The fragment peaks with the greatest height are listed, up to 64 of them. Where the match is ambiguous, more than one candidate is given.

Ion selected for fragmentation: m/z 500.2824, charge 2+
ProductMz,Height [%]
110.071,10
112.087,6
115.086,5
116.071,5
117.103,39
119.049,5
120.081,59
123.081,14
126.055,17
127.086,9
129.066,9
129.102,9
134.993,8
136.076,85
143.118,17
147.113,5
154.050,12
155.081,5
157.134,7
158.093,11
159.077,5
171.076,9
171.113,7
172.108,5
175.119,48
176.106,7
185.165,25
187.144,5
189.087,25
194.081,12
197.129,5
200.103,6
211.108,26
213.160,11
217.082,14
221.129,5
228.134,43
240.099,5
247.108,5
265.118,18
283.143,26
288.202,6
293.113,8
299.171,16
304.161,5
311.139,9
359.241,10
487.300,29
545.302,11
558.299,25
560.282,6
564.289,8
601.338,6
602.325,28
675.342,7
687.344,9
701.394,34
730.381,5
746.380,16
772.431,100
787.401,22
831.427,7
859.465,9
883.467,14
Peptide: VQAVDQALR
Confidence: very high
Other contenders: none
Mods: none | Formula: C42H74N14O14 | Calculated monoisotopic mass: 998.5509 Da | Error: -0.6 ppm | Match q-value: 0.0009 | From protein: Magnesium-chelatase subunit ChlD (chlD, O07345) | Residues: 221-229 | Organism: Synechococcus elongatus | Precursor neutral mass: 998.550 Da | Order taken from the database: V1-Q2
Identified fragments: y7 at 772.43, y1 at 175.12, b2 at 228.13, y6 at 701.39, y4 at 487.30, y5 at 602.33, b2-NH3 at 211.11, b3 at 299.17, y8-NH3 at 883.47, y1-NH3 at 158.09, y3 at 359.24, y2 at 288.20, immonium R-NH3 at 112.09

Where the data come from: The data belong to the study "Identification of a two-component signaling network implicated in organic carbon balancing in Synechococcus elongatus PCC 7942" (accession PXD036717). The biological material was derived from Synechococcus elongatus PCC 7942 = FACHB-805. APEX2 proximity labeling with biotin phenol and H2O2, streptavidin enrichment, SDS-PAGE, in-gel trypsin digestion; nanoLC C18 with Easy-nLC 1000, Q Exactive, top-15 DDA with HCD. Conditions of this sample: strain: PCC 7942; material: cells; genotype: sucrose export strain (CscB-SPS); extract: streptavidin-enriched biotinylated proteins; comparison: ManS-APEX2 bait versus parent strain without fusion. enzyme=trypsin. Instrument of acquisition: Q Exactive. Fragments with a clear isotope pattern were recalculated as singly charged ions.